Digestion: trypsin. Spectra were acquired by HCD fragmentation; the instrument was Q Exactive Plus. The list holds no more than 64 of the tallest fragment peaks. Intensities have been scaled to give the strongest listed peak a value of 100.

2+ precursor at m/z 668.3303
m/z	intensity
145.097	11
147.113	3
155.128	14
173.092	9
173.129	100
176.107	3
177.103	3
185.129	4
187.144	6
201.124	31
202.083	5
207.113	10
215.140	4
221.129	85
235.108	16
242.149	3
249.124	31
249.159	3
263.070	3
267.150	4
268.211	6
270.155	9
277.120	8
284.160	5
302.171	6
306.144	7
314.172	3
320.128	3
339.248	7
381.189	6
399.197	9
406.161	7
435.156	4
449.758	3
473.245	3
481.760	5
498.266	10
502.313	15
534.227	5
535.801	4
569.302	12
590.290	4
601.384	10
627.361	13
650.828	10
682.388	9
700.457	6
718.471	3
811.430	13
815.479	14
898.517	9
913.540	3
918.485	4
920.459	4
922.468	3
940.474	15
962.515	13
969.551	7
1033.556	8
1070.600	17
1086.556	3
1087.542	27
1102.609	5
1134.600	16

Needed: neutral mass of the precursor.
Computed: 1334.646 Da. Method: (m/z − 1.00728) × 2.

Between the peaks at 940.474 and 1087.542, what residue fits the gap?
Gap of 147.068 observed, consistent with residue mass 147.068 for phenylalanine (F).

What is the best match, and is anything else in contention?
TFFEELAVEDK(+8.01), confident

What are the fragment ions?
[(221.129, "a2"), (249.124, "b2"), (1087.542, "y9"), (940.474, "y8"), (155.128, "y1"), (811.430, "y7"), (569.302, "y5"), (498.266, "y4"), (270.155, "y2"), (399.197, "y3"), (682.388, "y6"), (406.161, "internal FEE"), (381.189, "y3-18"), (922.468, "y8-18"), (314.172, "internal ELA")]

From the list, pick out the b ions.
b2.